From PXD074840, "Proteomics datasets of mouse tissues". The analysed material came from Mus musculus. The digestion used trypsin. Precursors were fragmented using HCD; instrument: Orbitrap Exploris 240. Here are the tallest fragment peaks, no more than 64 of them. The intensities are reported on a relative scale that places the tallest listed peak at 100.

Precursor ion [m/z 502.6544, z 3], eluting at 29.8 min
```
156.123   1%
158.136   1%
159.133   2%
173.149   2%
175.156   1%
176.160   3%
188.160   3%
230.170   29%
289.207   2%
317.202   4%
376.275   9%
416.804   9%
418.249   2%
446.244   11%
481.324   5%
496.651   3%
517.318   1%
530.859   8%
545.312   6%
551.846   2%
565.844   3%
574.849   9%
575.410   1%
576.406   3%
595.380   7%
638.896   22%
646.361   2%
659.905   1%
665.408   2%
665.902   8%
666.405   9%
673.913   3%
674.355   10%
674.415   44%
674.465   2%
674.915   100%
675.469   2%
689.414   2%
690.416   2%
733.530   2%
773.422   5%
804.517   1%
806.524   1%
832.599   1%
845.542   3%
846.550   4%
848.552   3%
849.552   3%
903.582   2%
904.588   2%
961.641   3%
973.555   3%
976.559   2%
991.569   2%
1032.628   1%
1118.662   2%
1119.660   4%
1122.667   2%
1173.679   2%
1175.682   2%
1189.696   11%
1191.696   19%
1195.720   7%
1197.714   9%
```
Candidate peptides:
1) (tmt)-SEVEVK(tmt)K(tmt) (99%)
Chemical formula: C59[13C]12H123N12[15N]3O19
Cleavages seen: 6 of 6
Observed mass: 1504.941 Da
Order not fixed by the main ion series: none
Peak annotations:
* 230.170 = intact tag
* 446.244 = b2
* 674.355 = b4
* 416.804 = y3++
* 376.275 = y1
* 530.859 = y5++
* 595.380 = y6++
* 545.312 = b3
* 481.324 = y4++
* 773.422 = b5
* 317.202 = b1
* 496.651 = prec-H2O+++
* 961.641 = y4
* 565.844 = b6++
* 733.530 = y2
* 289.207 = a1
* 646.361 = a4
* 418.249 = a2
* 832.599 = y3
* 517.318 = a3